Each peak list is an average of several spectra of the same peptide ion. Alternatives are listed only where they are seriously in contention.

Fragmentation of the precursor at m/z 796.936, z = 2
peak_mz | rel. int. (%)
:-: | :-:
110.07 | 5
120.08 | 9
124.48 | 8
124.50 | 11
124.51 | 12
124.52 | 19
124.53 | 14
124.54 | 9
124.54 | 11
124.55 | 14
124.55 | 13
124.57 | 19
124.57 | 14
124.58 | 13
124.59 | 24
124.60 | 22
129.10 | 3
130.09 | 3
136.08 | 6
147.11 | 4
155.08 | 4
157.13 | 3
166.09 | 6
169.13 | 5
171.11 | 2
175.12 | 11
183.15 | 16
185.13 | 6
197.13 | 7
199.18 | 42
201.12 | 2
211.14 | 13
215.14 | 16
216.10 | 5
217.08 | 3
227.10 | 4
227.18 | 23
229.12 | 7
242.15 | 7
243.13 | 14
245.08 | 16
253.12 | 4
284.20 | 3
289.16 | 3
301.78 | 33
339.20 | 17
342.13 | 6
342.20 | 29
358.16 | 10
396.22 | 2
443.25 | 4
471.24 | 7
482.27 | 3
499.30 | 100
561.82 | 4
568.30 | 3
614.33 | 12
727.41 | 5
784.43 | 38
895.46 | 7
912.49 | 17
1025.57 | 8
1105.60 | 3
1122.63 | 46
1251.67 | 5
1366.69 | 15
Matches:
* ILDEPLQGLDPLNR, near certain, 99%
Modifications: none
From protein: ABC transporter ATP-binding protein ModF (modF, P31060)
Organism: Escherichia coli
Residues whose order the peaks leave open: P11-L12
Peak assignments:
- int. GL, 171.11
- y1, 175.12
- int. PL-CO, 183.15
- a2, 199.18
- int. LD-CO, 201.12
- int. PL, 211.14
- int. DE-CO, 217.08
- int. EP, 227.10
- b2, 227.18
- int. LD, 229.12
- int. LQ, 242.15
- int. DE, 245.08
- y2, 289.16
- int. PLQ, 339.20
- int. DEP, 342.13
- b3, 342.20
- int. LDE, 358.16
- int. PLQG, 396.22
- a4, 443.25
- b4, 471.24
- y4-NH3, 482.27
- y4, 499.30
- y10²⁺, 561.82
- b5, 568.30
- y5, 614.33
- y6, 727.41
- y7, 784.43
- y8-NH3, 895.46
- y8, 912.49
- y9, 1025.57
- y10-NH3, 1105.60
- y10, 1122.63
- y11, 1251.67
- y12, 1366.69

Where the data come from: The analysed material came from Escherichia coli. Fragmentation type: HCD.